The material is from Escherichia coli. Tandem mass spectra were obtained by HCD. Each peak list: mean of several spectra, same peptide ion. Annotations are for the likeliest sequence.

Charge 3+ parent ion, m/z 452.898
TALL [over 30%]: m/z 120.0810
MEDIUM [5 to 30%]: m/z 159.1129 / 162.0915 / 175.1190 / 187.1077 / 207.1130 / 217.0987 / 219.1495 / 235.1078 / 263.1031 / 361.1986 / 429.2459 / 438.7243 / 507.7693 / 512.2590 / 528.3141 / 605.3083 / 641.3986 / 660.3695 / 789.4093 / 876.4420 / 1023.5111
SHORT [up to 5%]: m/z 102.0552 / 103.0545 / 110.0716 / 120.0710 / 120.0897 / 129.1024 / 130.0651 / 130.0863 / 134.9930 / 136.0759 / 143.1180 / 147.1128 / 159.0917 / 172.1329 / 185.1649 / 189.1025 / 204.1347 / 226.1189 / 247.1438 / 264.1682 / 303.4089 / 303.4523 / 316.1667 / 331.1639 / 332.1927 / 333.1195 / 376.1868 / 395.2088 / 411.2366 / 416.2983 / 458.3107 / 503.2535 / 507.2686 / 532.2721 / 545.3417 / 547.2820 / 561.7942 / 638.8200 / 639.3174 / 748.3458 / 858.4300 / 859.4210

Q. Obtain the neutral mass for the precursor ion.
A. First m/z − 1.00728, then × 3: 1355.672 Da.

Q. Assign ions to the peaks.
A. 120.0810 [F immonium], 235.1078 [b2], 876.4420 [y7], 512.2590 [y8++], 207.1130 [a2], 159.1129 [SV-CO internal], 1023.5111 [y8], 219.1495 [VF-CO internal], 528.3141 [y4-NH3], 660.3695 [y5], 438.7243 [y7++], 789.4093 [y6], 217.0987 [b2-H2O], 605.3083 [y10++], 187.1077 [SV internal], 129.1024 [y1-H2O], 545.3417 [y4], 561.7942 [y9++], 147.1128 [y1], 416.2983 [y3], 130.0863 [y1-NH3], 247.1438 [VF internal], 102.0552 [E immonium], 316.1667 [b3-H2O], 503.2535 [y8-H2O++], 858.4300 [y7-H2O], 395.2088 [y6++], 859.4210 [y7-NH3], 264.1682 [y4-H2O++]

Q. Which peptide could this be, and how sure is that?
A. FSVFSEDELRK (prob. 99%)

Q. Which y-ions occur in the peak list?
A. y1, y3, y4, y5, y6, y7, y8, y9 and y10.

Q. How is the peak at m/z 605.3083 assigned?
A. The signal at m/z 605.3083 is annotated y10++: the last 10 residues (SVFSEDELRK), charge 2+.

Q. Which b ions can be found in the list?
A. b2.